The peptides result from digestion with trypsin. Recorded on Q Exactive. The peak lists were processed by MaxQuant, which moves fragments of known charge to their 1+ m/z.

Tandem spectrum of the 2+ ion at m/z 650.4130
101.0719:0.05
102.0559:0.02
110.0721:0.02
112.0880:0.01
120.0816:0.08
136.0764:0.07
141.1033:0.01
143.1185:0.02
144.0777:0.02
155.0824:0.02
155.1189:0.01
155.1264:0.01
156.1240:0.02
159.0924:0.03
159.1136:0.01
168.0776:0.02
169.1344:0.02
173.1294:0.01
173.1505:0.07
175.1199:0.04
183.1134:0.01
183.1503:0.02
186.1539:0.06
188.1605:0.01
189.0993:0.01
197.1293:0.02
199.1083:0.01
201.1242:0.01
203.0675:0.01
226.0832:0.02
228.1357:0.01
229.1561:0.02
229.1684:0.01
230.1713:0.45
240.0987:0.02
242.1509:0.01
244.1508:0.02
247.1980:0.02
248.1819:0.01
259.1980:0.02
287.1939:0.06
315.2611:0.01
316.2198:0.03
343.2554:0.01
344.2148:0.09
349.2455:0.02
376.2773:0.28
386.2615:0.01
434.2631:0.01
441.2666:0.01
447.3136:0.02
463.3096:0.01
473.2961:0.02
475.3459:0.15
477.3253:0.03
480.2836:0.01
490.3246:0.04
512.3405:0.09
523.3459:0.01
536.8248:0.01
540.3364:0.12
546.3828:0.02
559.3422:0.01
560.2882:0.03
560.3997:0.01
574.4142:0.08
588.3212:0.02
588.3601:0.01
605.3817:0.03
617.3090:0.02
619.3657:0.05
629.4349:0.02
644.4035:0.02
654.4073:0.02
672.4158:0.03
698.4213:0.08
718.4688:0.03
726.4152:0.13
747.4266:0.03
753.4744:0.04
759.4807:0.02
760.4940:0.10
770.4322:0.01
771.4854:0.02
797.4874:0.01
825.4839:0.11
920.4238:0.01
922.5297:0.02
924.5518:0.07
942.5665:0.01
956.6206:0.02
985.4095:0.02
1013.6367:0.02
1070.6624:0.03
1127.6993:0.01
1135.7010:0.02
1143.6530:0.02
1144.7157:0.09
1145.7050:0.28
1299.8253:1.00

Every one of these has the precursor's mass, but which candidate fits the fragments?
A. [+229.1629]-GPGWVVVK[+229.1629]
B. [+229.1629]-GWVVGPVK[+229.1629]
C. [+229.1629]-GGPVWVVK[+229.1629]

C fits best. The matched b and y ions number 9 for A, 6 for B and 13 for C.

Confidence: confident, 99%
Matched peaks: y1 (376.2773), y2 (475.3459), y3 (574.4142), y4 (760.4940), y6 (956.6206), y7 (1013.6367), b1 (287.1939), b2 (344.2148), b3 (441.2666), b4 (540.3364), b5 (726.4152), b6 (825.4839), b7 (924.5518), a1 (259.1980), a2 (316.2198), a4 (512.3405), a5 (698.4213), a6 (797.4874), p (1299.8253), imm W (159.0924), tag ion (230.1713)